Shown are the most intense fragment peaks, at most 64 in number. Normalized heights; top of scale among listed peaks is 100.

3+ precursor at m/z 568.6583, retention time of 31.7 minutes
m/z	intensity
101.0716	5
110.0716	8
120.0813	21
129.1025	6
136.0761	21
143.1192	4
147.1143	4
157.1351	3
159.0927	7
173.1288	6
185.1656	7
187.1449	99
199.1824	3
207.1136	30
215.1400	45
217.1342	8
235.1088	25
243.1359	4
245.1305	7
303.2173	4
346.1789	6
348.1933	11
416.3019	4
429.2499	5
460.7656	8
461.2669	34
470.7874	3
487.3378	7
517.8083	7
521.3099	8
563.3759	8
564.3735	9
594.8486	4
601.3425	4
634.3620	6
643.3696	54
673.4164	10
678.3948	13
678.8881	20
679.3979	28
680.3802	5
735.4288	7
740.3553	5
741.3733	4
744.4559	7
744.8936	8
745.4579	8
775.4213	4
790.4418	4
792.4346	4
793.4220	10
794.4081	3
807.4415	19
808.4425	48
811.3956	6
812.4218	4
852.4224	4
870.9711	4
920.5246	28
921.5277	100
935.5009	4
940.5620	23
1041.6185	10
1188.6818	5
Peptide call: AYLAPFTPLRLEQGK - 0.99
Calculated monoisotopic mass: 1702.9406 Da | Intensity explained: 36% | Bond coverage: 7 of 14 | Observed mass: 1702.953 Da | Residues whose order the peaks leave open: A1-Y2, P8-G14
Assignments: 101.0716 [imm. Q]; 120.0813 [imm. F]; 129.1025 [y_1-H2O]; 136.0761 [imm. Y]; 147.1143 [y_1]; 207.1136 [a_2]; 235.1088 [b_2]; 346.1789 [internal PFT]; 348.1933 [b_3]; 429.2499 [internal LAPF]; 470.7874 [y_8(2+)]; 521.3099 [y_9(2+)]; 594.8486 [y_10(2+)]; 634.3620 [y_11-H2O(2+)]; 643.3696 [y_11(2+)]; 678.8881 [y_12(2+)]; 735.4288 [y_13(2+)]; 808.4425 [y_14-NH3(2+)]; 940.5620 [y_8]; 1041.6185 [y_9]; 1188.6818 [y_10]
Probable second peptide in the scan: TIIEDFLRK (2+), giving 215.1400 [b_2]; 303.2173 [y_2]; 416.3019 [y_3]; 678.3948 [y_5]; 807.4415 [y_6]; 920.5246 [y_7]

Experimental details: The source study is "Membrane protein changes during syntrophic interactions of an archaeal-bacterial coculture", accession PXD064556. Organisms in this study: Nitratidesulfovibrio vulgaris str. Hildenborough and Methanococcus maripaludis S2. Recorded for this sample: material: whole cells; medium: CCMA medium, anaerobic, 37 °C; time: stationary phase. Peptides were generated by digestion with trypsin. MS/MS on Orbitrap Exploris 480, fragmentation by HCD.